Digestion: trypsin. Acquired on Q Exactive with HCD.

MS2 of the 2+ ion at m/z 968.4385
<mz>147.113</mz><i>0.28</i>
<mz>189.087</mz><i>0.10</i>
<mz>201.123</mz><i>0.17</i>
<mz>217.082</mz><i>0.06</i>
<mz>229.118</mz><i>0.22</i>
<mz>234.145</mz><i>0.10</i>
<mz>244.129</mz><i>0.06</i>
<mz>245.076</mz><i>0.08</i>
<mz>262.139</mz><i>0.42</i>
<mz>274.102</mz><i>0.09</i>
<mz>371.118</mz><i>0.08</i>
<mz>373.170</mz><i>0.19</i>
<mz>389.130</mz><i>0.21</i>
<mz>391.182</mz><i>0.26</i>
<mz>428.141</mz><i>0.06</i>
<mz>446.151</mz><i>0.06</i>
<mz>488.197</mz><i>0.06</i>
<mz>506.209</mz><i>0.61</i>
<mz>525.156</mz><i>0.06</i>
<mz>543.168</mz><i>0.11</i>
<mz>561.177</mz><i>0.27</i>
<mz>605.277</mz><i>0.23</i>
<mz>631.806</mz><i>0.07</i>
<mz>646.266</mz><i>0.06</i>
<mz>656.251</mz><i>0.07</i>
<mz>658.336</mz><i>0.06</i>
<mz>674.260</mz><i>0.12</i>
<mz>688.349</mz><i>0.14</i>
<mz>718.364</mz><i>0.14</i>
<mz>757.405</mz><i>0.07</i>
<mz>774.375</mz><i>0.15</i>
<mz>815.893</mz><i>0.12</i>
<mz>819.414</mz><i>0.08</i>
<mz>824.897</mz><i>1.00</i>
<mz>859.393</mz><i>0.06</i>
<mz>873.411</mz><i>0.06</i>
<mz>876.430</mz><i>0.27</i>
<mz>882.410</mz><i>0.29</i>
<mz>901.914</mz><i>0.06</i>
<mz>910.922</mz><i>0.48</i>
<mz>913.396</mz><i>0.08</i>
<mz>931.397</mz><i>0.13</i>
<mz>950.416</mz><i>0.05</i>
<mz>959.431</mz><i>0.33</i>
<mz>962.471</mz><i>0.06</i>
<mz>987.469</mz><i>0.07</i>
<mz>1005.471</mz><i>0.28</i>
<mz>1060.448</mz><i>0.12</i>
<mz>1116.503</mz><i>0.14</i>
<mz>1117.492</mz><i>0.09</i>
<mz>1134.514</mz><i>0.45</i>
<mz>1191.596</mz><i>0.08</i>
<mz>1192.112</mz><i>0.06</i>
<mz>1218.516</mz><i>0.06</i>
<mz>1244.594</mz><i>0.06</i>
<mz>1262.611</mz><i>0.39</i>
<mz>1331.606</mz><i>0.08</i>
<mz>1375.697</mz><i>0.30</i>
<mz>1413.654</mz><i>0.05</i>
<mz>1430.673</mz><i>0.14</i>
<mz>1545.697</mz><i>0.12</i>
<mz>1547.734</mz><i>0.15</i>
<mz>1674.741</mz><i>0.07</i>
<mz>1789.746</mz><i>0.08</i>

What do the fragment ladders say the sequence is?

In neutral form, the 2+ precursor at m/z 968.4385 has a mass of 1934.862 Da.

Reading the y ions from the C-terminus, with water plus a proton (19.018) as the start:
y1 147.113: +128.095 = K
y2 262.139: +115.026 = D
y3 391.182: +129.043 = E
y4 506.209: +115.027 = D
y5 605.277: +99.068 = V
y6 718.364: +113.087 = L/I
y7 819.414: +101.050 = T
y8 876.430: +57.016 = G
y9 1005.471: +129.041 = E
y10 1134.514: +129.043 = E
y11 1262.611: +128.097 = K
y12 1375.697: +113.086 = L/I
y14 1547.734: +172.037 = a gap that may be D + G (this step gives no order)
MH+ exceeds the last y ion by 388.14, corresponding to an open gap

b series, read from the N-terminus, beginning at a proton (1.007):
b? 389.130: +388.123 = an open gap
b? 446.151: +57.021 = G
b? 561.177: +115.026 = D
b? 674.260: +113.083 = L/I
b? 931.397: +257.137 = a gap that may be E + K, or R + T (this step gives no order)
b? 1060.448: +129.051 = E
b? 1218.516: +158.068 = a gap that may be A + S, or G + T (this step gives no order)
b? 1331.606: +113.090 = L/I
b? 1430.673: +99.067 = V
b? 1545.697: +115.024 = D
b? 1674.741: +129.044 = E
From the last b ion up to MH+ less water: 243.12 = a gap that may be D + K, or G + W, or R + S (this step gives no order)

The steps fix <gap 388.123>GDLKEEGTLVDEDK, where a mass stands for residues that they leave open. Mass does not tell L from I, so L stands for either.

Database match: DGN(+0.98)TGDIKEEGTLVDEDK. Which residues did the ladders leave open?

388.123 Da is DGN(+0.98)T, whose residues add up to 388.123.
Peptide mass: 1934.859 Da (calculated).

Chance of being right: 0.99
Labelled peaks: 147.113 is y(1); 262.139 is y(2); 391.182 is y(3); 506.209 is y(4); 605.277 is y(5); 718.364 is y(6); 819.414 is y(7); 876.430 is y(8); 1005.471 is y(9); 1134.514 is y(10); 1262.611 is y(11); 631.806 is y(11)^2; 1375.697 is y(12); 688.349 is y(12)^2; 1547.734 is y(14); 774.375 is y(14)^2; 824.897 is y(15)^2; 882.410 is y(16)^2; 910.922 is y(17)^2; 389.130 is b(4); 446.151 is b(5); 561.177 is b(6); 674.260 is b(7); 931.397 is b(9); 1060.448 is b(10); 1218.516 is b(12); 1331.606 is b(13); 1430.673 is b(14); 1545.697 is b(15); 1674.741 is b(16); 1789.746 is b(17); 244.129 is y(2)-H2O; 373.170 is y(3)-H2O; 488.197 is y(4)-H2O; 859.393 is y(8)-NH3; 987.469 is y(9)-H2O; 1116.503 is y(10)-H2O; 1117.492 is y(10)-NH3; 1244.594 is y(11)-H2O; 815.893 is y(15)-H2O^2; 873.411 is y(16)-H2O^2; 901.914 is y(17)-H2O^2; 371.118 is b(4)-H2O; 428.141 is b(5)-H2O; 543.168 is b(6)-H2O; 656.251 is b(7)-H2O; 913.396 is b(9)-H2O; 1413.654 is b(14)-NH3; 646.266 is a(7); 959.431 is parent-H2O^2; 189.087 is internal N(+0.98)T-CO; 201.123 is internal DI-CO; 217.082 is internal N(+0.98)T; 229.118 is internal DI; 245.076 is internal DE; 274.102 is internal GN(+0.98)T